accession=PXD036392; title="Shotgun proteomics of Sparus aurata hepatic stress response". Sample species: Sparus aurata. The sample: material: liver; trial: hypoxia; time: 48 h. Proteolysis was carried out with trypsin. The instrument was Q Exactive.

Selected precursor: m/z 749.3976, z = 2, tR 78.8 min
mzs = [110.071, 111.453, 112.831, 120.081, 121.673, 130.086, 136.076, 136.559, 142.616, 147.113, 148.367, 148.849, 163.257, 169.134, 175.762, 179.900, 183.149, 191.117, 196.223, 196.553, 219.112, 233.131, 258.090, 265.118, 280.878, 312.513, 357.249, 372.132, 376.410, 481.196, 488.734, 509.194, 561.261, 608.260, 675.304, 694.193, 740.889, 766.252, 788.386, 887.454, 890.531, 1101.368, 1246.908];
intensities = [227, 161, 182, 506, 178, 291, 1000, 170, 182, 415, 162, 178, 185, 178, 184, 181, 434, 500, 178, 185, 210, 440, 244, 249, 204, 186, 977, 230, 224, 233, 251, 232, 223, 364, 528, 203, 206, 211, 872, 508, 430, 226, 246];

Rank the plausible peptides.
PC[Carbamidomethyl]NHVLSVSFPIK (confidence 99%)

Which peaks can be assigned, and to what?
y3 357.249, F immonium 120.081, y8 890.531, y1 147.113, b5 608.260, y1-NH3 130.086, b9-H2O++ 488.734, b2 258.090, a4 481.196, b4 509.194, b3 372.132, H immonium 110.071, prec-NH3++ 740.889

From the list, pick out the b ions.
b2, b3, b4 and b5.